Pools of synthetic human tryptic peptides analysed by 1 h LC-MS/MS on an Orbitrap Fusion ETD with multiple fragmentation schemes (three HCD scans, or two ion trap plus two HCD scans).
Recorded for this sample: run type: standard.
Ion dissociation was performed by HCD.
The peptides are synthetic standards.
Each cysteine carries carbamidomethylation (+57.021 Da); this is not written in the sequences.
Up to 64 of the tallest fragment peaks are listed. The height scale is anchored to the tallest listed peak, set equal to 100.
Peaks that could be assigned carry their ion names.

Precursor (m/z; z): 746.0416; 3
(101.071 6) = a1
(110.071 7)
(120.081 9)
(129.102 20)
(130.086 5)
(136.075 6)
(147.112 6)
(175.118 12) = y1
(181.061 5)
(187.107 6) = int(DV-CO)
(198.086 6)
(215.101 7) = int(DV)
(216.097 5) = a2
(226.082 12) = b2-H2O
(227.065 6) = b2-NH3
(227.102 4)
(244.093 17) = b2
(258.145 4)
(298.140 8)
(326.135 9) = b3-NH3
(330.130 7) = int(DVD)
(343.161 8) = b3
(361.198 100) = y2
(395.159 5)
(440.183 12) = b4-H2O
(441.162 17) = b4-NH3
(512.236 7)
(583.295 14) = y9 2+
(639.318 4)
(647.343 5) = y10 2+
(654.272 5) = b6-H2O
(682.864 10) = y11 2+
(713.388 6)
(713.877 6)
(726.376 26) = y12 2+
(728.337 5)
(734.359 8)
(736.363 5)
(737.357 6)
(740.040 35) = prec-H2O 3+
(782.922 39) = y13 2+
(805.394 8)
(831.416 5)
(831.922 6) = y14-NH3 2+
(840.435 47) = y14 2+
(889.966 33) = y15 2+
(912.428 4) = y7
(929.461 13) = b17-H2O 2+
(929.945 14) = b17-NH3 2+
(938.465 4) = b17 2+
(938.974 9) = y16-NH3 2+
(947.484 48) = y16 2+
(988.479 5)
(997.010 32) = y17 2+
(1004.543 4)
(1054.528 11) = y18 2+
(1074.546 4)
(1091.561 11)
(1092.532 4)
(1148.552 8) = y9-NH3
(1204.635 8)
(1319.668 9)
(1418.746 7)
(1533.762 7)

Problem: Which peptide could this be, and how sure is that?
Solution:
* QDVDVDLSAKPRQPNPDWR (secure, 99%)

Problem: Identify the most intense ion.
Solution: The ion observed at m/z 361.198 is y2. It represents the last 2 residues (WR), charge 1+.

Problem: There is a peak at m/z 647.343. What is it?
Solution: The ion at m/z 647.343 is y10 2+, corresponding to the last 10 residues (KPRQPNPDWR), charge 2+.